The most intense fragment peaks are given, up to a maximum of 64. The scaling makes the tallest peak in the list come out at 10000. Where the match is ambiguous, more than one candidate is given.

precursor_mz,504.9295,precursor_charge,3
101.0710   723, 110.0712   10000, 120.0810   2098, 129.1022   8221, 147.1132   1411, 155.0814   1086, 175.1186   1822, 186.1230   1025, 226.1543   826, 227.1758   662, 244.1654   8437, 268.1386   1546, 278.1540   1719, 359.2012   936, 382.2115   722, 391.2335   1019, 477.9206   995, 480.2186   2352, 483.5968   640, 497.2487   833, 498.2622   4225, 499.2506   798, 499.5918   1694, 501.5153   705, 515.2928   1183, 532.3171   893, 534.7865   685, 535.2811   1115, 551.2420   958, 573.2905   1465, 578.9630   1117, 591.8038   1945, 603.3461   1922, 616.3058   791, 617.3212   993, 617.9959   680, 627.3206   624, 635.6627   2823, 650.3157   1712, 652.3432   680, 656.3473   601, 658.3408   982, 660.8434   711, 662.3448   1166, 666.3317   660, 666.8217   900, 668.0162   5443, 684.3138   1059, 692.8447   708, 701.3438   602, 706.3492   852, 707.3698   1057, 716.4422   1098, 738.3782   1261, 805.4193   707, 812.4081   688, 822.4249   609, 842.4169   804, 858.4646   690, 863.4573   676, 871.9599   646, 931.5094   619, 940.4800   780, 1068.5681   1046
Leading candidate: KSDYGVM[Oxidation]LAEKQK - good
PTMs: oxidation on M7 | Molecular formula: C65H109N17O22S | Precursor mass error: +0.9 ppm | Bonds covered: 8 of 12 | Precursor neutral mass: 1511.767 Da | Order taken from the database: S2-D3, Y4-G5, E10-Q12
Matched peaks:
101.0710   723 [Imm-Q], 110.0712   10000 [?], 120.0810   2098 [?], 129.1022   8221 [y1-H2O], 147.1132   1411 [y1], 155.0814   1086 [?], 175.1186   1822 [?], 186.1230   1025 [?], 226.1543   826 [?], 227.1758   662 [?], 244.1654   8437 [?], 268.1386   1546 [?], 278.1540   1719 [?], 359.2012   936 [?], 382.2115   722 [?], 391.2335   1019 [?], 477.9206   995 [?], 480.2186   2352 [?], 483.5968   640 [parent-CH4SO^3+], 497.2487   833 [?], 498.2622   4225 [?], 499.2506   798 [parent-NH3^3+], 499.5918   1694 [?], 501.5153   705 [?], 515.2928   1183 [?], 532.3171   893 [y4], 534.7865   685 [?], 535.2811   1115 [?], 551.2420   958 [b5], 573.2905   1465 [?], 578.9630   1117 [?], 591.8038   1945 [y10^2+], 603.3461   1922 [y5], 616.3058   791 [?], 617.3212   993 [?], 617.9959   680 [?], 627.3206   624 [?], 635.6627   2823 [?], 650.3157   1712 [b6], 652.3432   680 [?], 656.3473   601 [?], 658.3408   982 [?], 660.8434   711 [y12-CH4SO^2+], 662.3448   1166 [?], 666.3317   660 [?], 666.8217   900 [?], 668.0162   5443 [?], 684.3138   1059 [?], 692.8447   708 [y12^2+], 701.3438   602 [?], 706.3492   852 [?], 707.3698   1057 [?], 716.4422   1098 [y6], 738.3782   1261 [?], 805.4193   707 [?], 812.4081   688 [?], 822.4249   609 [?], 842.4169   804 [?], 858.4646   690 [?], 863.4573   676 [y7], 871.9599   646 [?], 931.5094   619 [?], 940.4800   780 [?], 1068.5681   1046 [?]

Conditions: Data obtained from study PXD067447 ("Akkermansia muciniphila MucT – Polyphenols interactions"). Source organism: Akkermansia muciniphila ATCC BAA-835. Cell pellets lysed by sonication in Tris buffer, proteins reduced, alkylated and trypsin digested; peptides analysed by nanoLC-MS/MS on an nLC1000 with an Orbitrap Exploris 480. The sample: strain: MucT (ATCC BAA-835); material: cells; medium: basal medium; treatment: vehicle control; time: 12 h. The protease used was trypsin. MS/MS on Orbitrap Exploris 480, fragmentation by HCD.